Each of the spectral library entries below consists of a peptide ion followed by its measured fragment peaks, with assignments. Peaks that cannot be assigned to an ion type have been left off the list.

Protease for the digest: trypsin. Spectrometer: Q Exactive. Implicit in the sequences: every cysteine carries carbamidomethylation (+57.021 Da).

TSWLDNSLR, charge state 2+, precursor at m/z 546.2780
'159.091' '100' (imm W)
'161.091' '27' (a2)
'173.127' '47' (internal SL-CO)
'175.118' '26' (y1)
'189.086' '17' (b2)
'201.122' '16' (internal SL)
'229.117' '5' (internal LD)
'246.123' '10' (internal SW-CO)
'274.117' '11' (internal SW)
'288.201' '6' (y2)
'357.153' '20' (b3-H2O)
'375.234' '8' (y3)
'443.722' '6' (y7-NH3^2+)
'489.275' '48' (y4)
'604.301' '82' (y5)
'717.384' '89' (y6)
'903.463' '44' (y7)
'990.490' '7' (y8)
Confidence in the match: 99%

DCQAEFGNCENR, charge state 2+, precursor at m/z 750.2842
'175.118' '27' (y1)
'276.064' '90' (b2)
'289.159' '21' (y2)
'404.122' '25' (b3)
'475.156' '28' (b4)
'578.235' '23' (y4)
'896.361' '100' (y7)
'1025.405' '76' (y8)
'1096.444' '94' (y9)
Confidence in the match: 99%

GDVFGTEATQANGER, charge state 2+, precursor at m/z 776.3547
'159.075' '4' (internal GT)
'173.055' '4' (b2)
'175.118' '26' (y1)
'205.096' '5' (internal FG)
'244.127' '8' (a3)
'272.123' '60' (b3)
'301.151' '4' (internal ATQ)
'304.161' '4' (y2)
'361.182' '17' (y3)
'391.197' '5' (a4)
'419.193' '5' (b4)
'448.215' '6' (a5)
'475.224' '17' (y4)
'476.218' '4' (b5)
'546.259' '33' (y5)
'657.296' '5' (y6-NH3)
'674.318' '31' (y6)
'688.302' '5' (b7-H2O)
'758.341' '5' (y7-NH3)
'829.385' '7' (y8-NH3)
'846.401' '75' (y8)
'958.432' '5' (y9-NH3)
'975.443' '55' (y9)
'1076.493' '34' (y10)
'1115.505' '21' (y11-H2O)
'1133.514' '100' (y11)
'1262.573' '6' (y12-H2O)
'1280.570' '33' (y12)
Confidence in the match: 99%

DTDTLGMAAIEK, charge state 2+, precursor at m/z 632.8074
'187.143' '9' (internal TL-CO)
'189.086' '54' (a2)
'199.070' '45' (b2-H2O)
'215.137' '9' (internal TL)
'217.081' '70' (b2)
'258.144' '23' (y2-H2O)
'260.105' '14' (internal GMA)
'276.155' '31' (y2)
'314.096' '24' (b3-H2O)
'331.141' '28' (internal GMAA)
'332.107' '19' (b3)
'389.237' '25' (y3)
'415.143' '38' (b4-H2O)
'433.155' '32' (b4)
'460.275' '21' (y4)
'531.314' '20' (y5)
'662.353' '12' (y6)
'719.371' '100' (y7)
'832.456' '33' (y8)
'933.502' '15' (y9)
'1048.530' '20' (y10)
Confidence in the match: 99%

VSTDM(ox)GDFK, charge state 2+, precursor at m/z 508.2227
'159.113' '69' (a2)
'187.108' '39' (b2)
'276.170' '12' (y2-H2O)
'294.181' '100' (y2)
'320.090' '14' (internal DM(ox)G)
'435.119' '15' (internal DM(ox)GD)
'466.230' '23' (y4)
'549.267' '34' (y5-CH4SO)
'613.266' '37' (y5)
'664.293' '29' (y6-CH4SO)
'728.291' '35' (y6)
'765.343' '53' (y7-CH4SO)
'829.340' '48' (y7)
'852.376' '62' (y8-CH4SO)
'916.372' '73' (y8)
Confidence in the match: 99%

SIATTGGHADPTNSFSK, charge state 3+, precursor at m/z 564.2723
'173.092' '3' (internal AT)
'173.128' '100' (a2)
'201.122' '22' (b2)
'216.133' '3' (y2-H2O)
'234.144' '11' (y2)
'252.108' '2' (internal GGH)
'272.161' '2' (b3)
'381.212' '4' (y3)
'468.245' '3' (y4)
'552.256' '3' (y10^2+)
'582.289' '3' (y5)
'609.277' '3' (y12^2+)
'659.797' '3' (y13^2+)
'710.324' '4' (y14^2+)
'736.832' '4' (y15-H2O^2+)
'737.336' '5' (y15-NH3^2+)
'745.844' '12' (y15^2+)
'762.373' '2' (y7-H2O)
'780.385' '22' (y7)
'895.410' '6' (y8)
'966.447' '10' (y9)
'1217.558' '3' (y12)
Confidence in the match: 99%